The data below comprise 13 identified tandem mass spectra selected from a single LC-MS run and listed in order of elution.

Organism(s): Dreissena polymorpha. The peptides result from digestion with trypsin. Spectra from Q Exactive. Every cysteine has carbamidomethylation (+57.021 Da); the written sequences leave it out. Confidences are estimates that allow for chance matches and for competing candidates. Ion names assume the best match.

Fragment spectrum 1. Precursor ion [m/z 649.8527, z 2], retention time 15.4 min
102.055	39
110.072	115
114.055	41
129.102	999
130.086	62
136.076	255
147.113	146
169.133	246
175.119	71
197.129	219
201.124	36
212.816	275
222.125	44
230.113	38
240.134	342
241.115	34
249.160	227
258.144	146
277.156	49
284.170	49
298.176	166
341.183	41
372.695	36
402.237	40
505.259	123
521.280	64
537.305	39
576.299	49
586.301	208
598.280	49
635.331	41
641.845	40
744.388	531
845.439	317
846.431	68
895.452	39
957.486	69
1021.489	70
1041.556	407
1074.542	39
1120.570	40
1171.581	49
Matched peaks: 147.113 (y1 +K); 505.259 (y4 +TQE); 576.299 (y5 +A); 744.388 (y7 +PA); 372.695 (y7++); 845.439 (y8 +T); 1041.556 (y10 +PV); 521.280 (y10++); 258.144 (b2 +KE); 129.102 (y1-H2O); 130.086 (y1-NH3); 240.134 (b2-H2O); 241.115 (b2-NH3); 537.305 (b5-H2O); 635.331 (b6-NH3); 298.176 (PVT internal); 341.183 (TPAA internal); 598.280 (PAATQE internal); 102.055 (immonium E)
Best match: KEPVTPAATQEK
Confidence in the match: 99%
Modifications: none | Formula: C56H95N15O20 | Matched intensity: 61% | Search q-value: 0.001 | Observed mass: 1297.691 Da

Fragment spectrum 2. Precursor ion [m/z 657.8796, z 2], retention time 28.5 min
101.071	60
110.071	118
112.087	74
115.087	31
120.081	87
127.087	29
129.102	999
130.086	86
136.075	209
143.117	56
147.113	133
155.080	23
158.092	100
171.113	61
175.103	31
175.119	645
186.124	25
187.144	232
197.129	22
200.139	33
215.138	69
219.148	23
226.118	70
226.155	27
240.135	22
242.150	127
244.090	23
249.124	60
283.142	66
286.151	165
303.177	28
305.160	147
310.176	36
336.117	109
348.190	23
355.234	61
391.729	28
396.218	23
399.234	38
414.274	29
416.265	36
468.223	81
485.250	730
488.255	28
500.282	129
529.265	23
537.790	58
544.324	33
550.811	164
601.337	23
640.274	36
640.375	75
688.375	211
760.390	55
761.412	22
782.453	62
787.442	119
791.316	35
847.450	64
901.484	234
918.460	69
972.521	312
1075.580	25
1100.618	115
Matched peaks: 175.119 (y1 +R); 303.177 (y2 +Q); 488.255 (y4 +AN); 601.337 (y5 +I); 688.375 (y6 +S); 787.442 (y7 +V); 901.484 (y8 +N); 972.521 (y9 +A); 1100.618 (y10 +K); 550.811 (y10++); 215.138 (b2 +TL); 414.274 (b4 +KA); 158.092 (y1-NH3); 286.151 (y2-NH3); 197.129 (b2-H2O); 187.144 (a2); 101.071 (immonium Q); 112.087 (immonium R-NH3)
Best match: TLKANVSIANQR
Confidence in the match: 99%
Modifications: none | Formula: C55H99N19O18 | Matched intensity: 38% | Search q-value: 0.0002 | Observed mass: 1313.745 Da

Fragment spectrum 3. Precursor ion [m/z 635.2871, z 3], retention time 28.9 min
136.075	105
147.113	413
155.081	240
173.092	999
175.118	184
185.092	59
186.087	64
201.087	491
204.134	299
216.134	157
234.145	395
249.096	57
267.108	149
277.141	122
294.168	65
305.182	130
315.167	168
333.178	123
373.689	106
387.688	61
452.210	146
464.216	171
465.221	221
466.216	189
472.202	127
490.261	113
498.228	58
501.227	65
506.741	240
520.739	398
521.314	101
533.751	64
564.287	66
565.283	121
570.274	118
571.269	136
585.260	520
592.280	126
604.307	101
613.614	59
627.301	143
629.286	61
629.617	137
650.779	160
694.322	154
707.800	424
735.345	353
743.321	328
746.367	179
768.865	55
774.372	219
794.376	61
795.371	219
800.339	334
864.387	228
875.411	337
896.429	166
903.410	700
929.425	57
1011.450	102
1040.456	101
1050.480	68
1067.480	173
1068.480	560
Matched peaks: 147.113 (y1 +K); 234.145 (y2 +S); 305.182 (y3 +A); 490.261 (y5 +AN); 604.307 (y6 +N); 735.345 (y7 +M); 864.387 (y8 +E); 501.227 (y9++ +H); 294.168 (b2 +HR); 570.274 (b4 +FE); 627.301 (b5 +G); 774.372 (b6 +F); 387.688 (b6++); 903.410 (b7 +E); 452.210 (b7++); 520.739 (b8++ +H); 585.260 (b9++ +E); 650.779 (b10++ +M); 707.800 (b11++ +N); 743.321 (b12++ +A); 800.339 (b13++ +N); 216.134 (y2-H2O); 277.141 (b2-NH3); 875.411 (a7); 629.286 (precursor-H2O+++); 629.617 (precursor-NH3+++); 186.087 (NA internal); 249.096 (EH-H2O internal); 267.108 (EH internal)
Best match: HRFEGFEHEMNANASK
Confidence in the match: 99%
Modifications: none | Formula: C81H118N26O26S | Matched intensity: 51% | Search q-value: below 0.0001 | Observed mass: 1902.839 Da

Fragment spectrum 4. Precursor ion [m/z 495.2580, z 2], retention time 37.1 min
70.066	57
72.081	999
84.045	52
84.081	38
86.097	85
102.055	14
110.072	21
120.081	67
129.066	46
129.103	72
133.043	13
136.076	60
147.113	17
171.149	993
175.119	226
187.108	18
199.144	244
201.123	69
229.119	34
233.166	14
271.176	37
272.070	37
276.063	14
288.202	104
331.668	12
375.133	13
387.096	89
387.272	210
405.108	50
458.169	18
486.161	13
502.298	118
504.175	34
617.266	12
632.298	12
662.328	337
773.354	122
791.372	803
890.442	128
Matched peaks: 175.119 (y1 +R); 288.202 (y2 +L); 387.272 (y3 +V); 502.298 (y4 +D); 662.328 (y5 +C); 331.668 (y5++); 791.372 (y6 +E); 890.442 (y7 +V); 199.144 (b2 +VV); 271.176 (y2-NH3); 773.354 (y6-H2O); 171.149 (a2); 201.123 (VE-CO internal); 229.119 (VE internal); 276.063 (CD internal); 375.133 (CDV internal); 387.096 (ECD-H2O internal); 405.108 (ECD internal); 504.175 (VECD internal); 72.081 (immonium V); 84.045 (immonium E-H2O); 86.097 (immonium L/I); 102.055 (immonium E); 133.043 (immonium C(cam))
Best match: VVECDVLR
Confidence in the match: 99%
Modifications: only the fixed ones | Formula: C41H72N12O14S | Matched intensity: 91% | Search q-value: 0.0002 | Observed mass: 988.501 Da

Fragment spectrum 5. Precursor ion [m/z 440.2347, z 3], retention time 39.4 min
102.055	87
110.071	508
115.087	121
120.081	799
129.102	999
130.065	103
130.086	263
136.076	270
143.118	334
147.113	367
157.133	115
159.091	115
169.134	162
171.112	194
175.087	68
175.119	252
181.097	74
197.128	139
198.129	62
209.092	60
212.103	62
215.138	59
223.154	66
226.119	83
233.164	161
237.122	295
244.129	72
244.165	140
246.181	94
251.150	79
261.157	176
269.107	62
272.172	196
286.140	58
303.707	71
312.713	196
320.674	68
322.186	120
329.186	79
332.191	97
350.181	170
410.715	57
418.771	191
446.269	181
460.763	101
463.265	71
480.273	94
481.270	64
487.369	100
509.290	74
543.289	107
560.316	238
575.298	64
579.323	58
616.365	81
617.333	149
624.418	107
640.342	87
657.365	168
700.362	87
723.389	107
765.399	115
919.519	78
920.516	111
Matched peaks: 175.119 (y1 +R); 446.269 (y4 +GTL); 560.316 (y5 +N); 657.365 (y6 +P); 329.186 (y6++); 575.298 (b4); 543.289 (y5-NH3); 640.342 (y6-NH3); 320.674 (y6-NH3++); 159.091 (immonium W)
Best match: KM[Oxidation]WLSPNGTLR
Confidence in the match: 90%
Modifications: oxidation on M2 | Formula: C58H95N17O16S | Matched intensity: 14% | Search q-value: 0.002 | Observed mass: 1317.682 Da

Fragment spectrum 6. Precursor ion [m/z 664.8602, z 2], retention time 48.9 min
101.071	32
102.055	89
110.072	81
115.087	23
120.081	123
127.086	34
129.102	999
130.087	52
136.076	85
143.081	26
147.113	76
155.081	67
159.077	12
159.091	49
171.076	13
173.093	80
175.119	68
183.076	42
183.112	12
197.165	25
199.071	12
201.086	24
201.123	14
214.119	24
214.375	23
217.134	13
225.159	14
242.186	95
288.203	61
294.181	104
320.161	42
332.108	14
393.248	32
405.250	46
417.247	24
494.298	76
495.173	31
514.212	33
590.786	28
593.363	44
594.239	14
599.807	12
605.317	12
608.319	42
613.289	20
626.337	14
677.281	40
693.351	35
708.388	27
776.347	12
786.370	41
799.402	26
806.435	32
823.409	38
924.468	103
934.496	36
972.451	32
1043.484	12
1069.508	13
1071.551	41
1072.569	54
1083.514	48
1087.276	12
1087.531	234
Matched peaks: 147.113 (y1 +K); 294.181 (y2 +F); 393.248 (y3 +V); 494.298 (y4 +T); 593.363 (y5 +V); 708.388 (y6 +D); 823.409 (y7 +D); 924.468 (y8 +T); 1087.531 (y9 +Y); 608.319 (y10++ +K); 242.186 (b2 +LK); 405.250 (b3 +Y); 129.102 (y1-H2O); 130.087 (y1-NH3); 1069.508 (y9-H2O); 599.807 (y10-NH3++); 225.159 (b2-NH3); 332.108 (TDD internal); 495.173 (YTDD internal); 120.081 (immonium F); 136.076 (immonium Y)
Best match: LKYTDDVTVFK
Confidence in the match: 99%
Modifications: none | Formula: C62H97N13O19 | Matched intensity: 61% | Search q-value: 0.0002 | Observed mass: 1327.706 Da

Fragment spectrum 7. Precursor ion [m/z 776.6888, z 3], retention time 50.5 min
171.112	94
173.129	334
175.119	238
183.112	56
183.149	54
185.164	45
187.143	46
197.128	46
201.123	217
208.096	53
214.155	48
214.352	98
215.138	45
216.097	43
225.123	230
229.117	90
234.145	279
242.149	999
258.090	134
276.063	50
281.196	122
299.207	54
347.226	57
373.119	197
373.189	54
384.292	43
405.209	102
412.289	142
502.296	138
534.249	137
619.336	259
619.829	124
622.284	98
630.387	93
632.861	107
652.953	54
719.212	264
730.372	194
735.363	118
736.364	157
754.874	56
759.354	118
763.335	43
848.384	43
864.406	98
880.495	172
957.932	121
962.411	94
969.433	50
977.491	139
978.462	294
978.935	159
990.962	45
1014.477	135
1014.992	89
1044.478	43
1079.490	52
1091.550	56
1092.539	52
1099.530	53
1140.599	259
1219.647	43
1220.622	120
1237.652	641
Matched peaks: 502.296 (y4); 630.387 (y5 +K); 880.495 (y7 +SY); 1140.599 (y9 +PY); 1237.652 (y10 +P); 619.336 (y10++); 242.149 (b2 +LQ); 373.189 (b3 +M); 1219.647 (y10-H2O); 1220.622 (y10-NH3); 969.433 (y16-H2O++); 225.123 (b2-NH3); 214.155 (a2); 373.119 (PCD internal); 719.212 (PCDGCE internal); 736.364 (PPYSYK internal)
Best match: LQMPCDGCEPPYSYKNQLK
Confidence in the match: 90%
Modifications: only the fixed ones | Formula: C100H154N26O32S3 | Matched intensity: 43% | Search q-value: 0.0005 | Observed mass: 2327.045 Da

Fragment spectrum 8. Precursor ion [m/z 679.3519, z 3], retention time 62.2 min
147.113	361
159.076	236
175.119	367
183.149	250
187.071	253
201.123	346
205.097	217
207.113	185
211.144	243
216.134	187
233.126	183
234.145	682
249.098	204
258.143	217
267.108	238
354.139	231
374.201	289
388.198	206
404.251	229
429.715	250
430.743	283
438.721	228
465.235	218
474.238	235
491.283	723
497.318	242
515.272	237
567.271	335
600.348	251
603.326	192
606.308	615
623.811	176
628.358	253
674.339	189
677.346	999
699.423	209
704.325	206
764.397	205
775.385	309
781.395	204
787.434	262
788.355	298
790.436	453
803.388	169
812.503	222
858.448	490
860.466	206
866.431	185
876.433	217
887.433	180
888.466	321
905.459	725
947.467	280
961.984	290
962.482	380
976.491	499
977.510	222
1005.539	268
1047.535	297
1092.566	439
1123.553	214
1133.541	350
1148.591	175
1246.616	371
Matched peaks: 147.113 (y1 +K); 234.145 (y2 +S); 404.251 (y4 +GI); 491.283 (y5 +S); 606.308 (y6 +D); 677.346 (y7 +A); 790.436 (y8 +L); 905.459 (y9 +D); 976.491 (y10 +A); 1047.535 (y11 +A); 1148.591 (y12 +T); 961.984 (y18++); 211.144 (b2 +IP); 628.358 (b5 +NRF); 888.466 (b7 +PY); 1246.616 (b11); 623.811 (b11++); 216.134 (y2-H2O); 887.433 (y9-H2O); 515.272 (y11-H2O++); 183.149 (a2); 159.076 (AD-CO internal); 187.071 (AD internal); 201.123 (IS internal); 258.143 (SGI internal); 775.385 (PNRFPY internal); 962.482 (y18++ isotope)
Best match: IPNRFPYTAADLADSGISK
Confidence in the match: 99%
Modifications: none | Formula: C91H142N24O29 | Matched intensity: 52% | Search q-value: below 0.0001 | Observed mass: 2035.034 Da

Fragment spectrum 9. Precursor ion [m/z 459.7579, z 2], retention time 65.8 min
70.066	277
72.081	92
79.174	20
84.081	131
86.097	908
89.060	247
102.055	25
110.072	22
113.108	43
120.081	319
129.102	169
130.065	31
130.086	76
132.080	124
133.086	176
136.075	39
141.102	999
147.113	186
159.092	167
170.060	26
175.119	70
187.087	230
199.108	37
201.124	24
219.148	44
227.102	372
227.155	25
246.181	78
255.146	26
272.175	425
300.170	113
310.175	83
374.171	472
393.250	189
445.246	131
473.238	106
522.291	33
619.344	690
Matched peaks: 147.113 (y1 +K); 246.181 (y2 +V); 393.250 (y3 +F); 522.291 (y4 +E); 619.344 (y5 +P); 310.175 (y5++); 300.170 (b2 +LW); 129.102 (y1-H2O); 130.086 (y1-NH3); 272.175 (a2); 199.108 (PE-CO internal); 227.102 (PE internal); 374.171 (PEF internal); 473.238 (PEFV internal); 70.066 (immonium P); 72.081 (immonium V); 84.081 (immonium K-NH3); 86.097 (immonium L/I); 102.055 (immonium E); 120.081 (immonium F); 159.092 (immonium W)
Best match: LWPEFVK
Confidence in the match: 98%
Modifications: none | Formula: C47H67N9O10 | Matched intensity: 68% | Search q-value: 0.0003 | Observed mass: 917.501 Da

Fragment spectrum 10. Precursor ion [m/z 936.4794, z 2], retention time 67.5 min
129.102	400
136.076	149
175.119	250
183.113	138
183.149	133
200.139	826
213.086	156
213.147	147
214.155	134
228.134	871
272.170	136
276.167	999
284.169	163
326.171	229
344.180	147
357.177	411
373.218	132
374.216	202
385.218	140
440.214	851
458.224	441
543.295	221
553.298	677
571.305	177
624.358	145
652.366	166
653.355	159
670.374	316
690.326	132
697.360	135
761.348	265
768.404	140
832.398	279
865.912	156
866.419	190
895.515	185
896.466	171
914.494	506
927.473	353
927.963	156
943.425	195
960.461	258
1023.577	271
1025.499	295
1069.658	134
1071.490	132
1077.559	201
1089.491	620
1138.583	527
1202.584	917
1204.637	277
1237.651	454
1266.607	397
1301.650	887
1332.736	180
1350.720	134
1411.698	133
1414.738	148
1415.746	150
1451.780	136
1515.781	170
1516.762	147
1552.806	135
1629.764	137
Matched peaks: 284.169 (y2 +HK); 385.218 (y3 +T); 543.295 (y5 +SA); 690.326 (y6 +M[Oxidation]); 761.348 (y7 +A); 832.398 (y8 +A); 960.461 (y9 +Q); 1089.491 (y10 +E); 1202.584 (y11 +L); 1301.650 (y12 +V); 1414.738 (y13 +I); 1515.781 (y14 +T); 228.134 (b2 +NI); 357.177 (b3 +E); 458.224 (b4 +T); 571.305 (b5 +I); 670.374 (b6 +V); 129.102 (y1-H2O); 697.360 (y7-CH4SO); 768.404 (y8-CH4SO); 943.425 (y9-NH3); 1025.499 (y10-CH4SO); 1071.490 (y10-H2O); 1138.583 (y11-CH4SO); 1237.651 (y12-CH4SO); 1451.780 (y14-CH4SO); 440.214 (b4-H2O); 553.298 (b5-H2O); 652.366 (b6-H2O); 653.355 (b6-NH3); 200.139 (a2); 927.473 (precursor-H2O++); 927.963 (precursor-NH3++); 326.171 (IET-H2O internal); 344.180 (IET internal); 1415.746 (y13 isotope)
Best match: NIETIVLEQAAM[Oxidation]SATHK
Confidence in the match: 99%
Modifications: oxidation on M12 | Formula: C79H134N22O28S | Matched intensity: 67% | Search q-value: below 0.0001 | Observed mass: 1870.944 Da

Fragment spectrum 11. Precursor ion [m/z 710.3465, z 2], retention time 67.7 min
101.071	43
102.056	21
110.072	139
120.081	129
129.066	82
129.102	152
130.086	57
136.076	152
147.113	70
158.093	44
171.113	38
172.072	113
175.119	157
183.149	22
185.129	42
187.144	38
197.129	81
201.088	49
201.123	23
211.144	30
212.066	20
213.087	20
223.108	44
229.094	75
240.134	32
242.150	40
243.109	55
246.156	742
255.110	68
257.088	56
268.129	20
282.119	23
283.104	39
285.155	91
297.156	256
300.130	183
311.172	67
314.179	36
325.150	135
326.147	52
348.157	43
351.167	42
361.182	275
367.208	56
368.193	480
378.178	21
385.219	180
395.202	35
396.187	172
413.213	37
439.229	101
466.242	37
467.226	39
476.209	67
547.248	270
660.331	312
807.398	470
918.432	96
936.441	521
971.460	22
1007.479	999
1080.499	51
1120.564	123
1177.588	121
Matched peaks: 175.119 (y1 +R); 246.156 (y2 +A); 361.182 (y3 +D); 476.209 (y4 +D); 547.248 (y5 +A); 660.331 (y6 +I); 807.398 (y7 +F); 936.441 (y8 +E); 1007.479 (y9 +A); 1120.564 (y10 +L); 1177.588 (y11 +G); 129.066 (b2 +AG); 243.109 (b3 +N); 300.130 (b4 +G); 413.213 (b5 +L); 158.093 (y1-NH3); 918.432 (y8-H2O); 282.119 (b4-H2O); 283.104 (b4-NH3); 395.202 (b5-H2O); 396.187 (b5-NH3); 466.242 (b6-H2O); 467.226 (b6-NH3); 101.071 (a2); 385.219 (a5); 171.113 (GL internal); 172.072 (GN internal); 185.129 (LA internal); 201.088 (AE internal); 229.094 (GNG internal); 242.150 (GLA internal); 285.155 (NGL internal); 348.157 (AEF internal); 102.056 (immonium E); 120.081 (immonium F)
Best match: AGNGLAEFIADDAR
Confidence in the match: 99%
Modifications: none | Formula: C60H94N18O22 | Matched intensity: 71% | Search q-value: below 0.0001 | Observed mass: 1418.678 Da

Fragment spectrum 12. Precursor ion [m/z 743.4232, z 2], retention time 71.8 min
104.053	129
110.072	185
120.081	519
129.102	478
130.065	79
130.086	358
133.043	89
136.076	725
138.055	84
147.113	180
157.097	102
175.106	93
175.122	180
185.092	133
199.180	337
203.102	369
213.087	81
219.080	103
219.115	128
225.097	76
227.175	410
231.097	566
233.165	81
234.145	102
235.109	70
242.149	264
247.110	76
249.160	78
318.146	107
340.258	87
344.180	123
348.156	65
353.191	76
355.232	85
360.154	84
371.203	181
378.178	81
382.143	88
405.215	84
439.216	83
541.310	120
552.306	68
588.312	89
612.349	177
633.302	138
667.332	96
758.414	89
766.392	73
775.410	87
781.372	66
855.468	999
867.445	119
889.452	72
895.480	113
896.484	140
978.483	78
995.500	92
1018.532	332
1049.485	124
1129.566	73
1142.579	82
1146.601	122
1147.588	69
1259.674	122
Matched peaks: 175.122 (y1 +R); 588.312 (y5); 758.414 (y7 +GI); 855.468 (y8 +P); 1018.532 (y9 +Y); 1146.601 (y10 +Q); 1259.674 (y11 +L); 227.175 (b2 +II); 340.258 (b3 +L); 371.203 (y7-NH3++); 1129.566 (y10-NH3); 199.180 (a2); 242.149 (GIA internal); 318.146 (YPG internal); 355.232 (ILQ internal); 405.215 (LQY internal); 136.076 (immonium Y)
Best match: IILQYPGIAINDR
Confidence in the match: 99%
Modifications: none | Formula: C68H112N18O19 | Matched intensity: 40% | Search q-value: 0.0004 | Observed mass: 1484.832 Da
Probably co-isolated: TELFQTVDLYEK, 2+, precursor 743.37. Ions: 147.113 (y1); 231.097 (b2); 344.180 (b3); 439.216 (y3); 552.306 (y4); 667.332 (y5); 867.445 (y7); 995.500 (y8); 1142.579 (y9)

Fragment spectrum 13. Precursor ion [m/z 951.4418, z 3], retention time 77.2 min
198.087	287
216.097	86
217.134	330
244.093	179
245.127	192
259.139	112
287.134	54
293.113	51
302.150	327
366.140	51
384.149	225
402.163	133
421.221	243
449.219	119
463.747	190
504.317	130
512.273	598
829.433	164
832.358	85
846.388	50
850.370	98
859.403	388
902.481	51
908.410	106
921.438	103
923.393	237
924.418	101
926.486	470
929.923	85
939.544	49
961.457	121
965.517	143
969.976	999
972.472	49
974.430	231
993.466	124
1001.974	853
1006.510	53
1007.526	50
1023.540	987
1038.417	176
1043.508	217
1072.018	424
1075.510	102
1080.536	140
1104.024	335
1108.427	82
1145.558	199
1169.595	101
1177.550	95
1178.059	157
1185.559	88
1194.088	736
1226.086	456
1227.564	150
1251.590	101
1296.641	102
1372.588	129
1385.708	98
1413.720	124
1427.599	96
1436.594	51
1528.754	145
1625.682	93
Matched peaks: 923.393 (y9); 1038.417 (y10 +D); 1436.594 (y13 +PWD); 846.388 (y15++ +VR); 1001.974 (y18++ +PTL); 1075.510 (y19++ +F); 1104.024 (y20++ +G); 1177.550 (y21++ +F); 1226.086 (y22++ +P); 216.097 (b3 +GTG); 287.134 (b4 +A); 402.163 (b5 +D); 850.370 (b9); 859.403 (y9-CH4SO); 974.430 (y10-CH4SO); 1372.588 (y13-CH4SO); 969.976 (y18-CH4SO++); 993.466 (y18-NH3++); 1043.508 (y19-CH4SO++); 1072.018 (y20-CH4SO++); 1145.558 (y21-CH4SO++); 1194.088 (y22-CH4SO++); 198.087 (b3-H2O); 384.149 (b5-H2O); 832.358 (b9-H2O); 259.139 (a4); 244.093 (GAD internal); 302.150 (PFG internal); 449.219 (PFGF internal); 1178.059 (y21++ isotope)
Best match: GTGADPFGFPTLVRPWDDGSNSM[Oxidation]ANAR
Confidence in the match: 90%
Modifications: oxidation on M23 | Formula: C123H182N36O41S | Matched intensity: 58% | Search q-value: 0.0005 | Observed mass: 2851.304 Da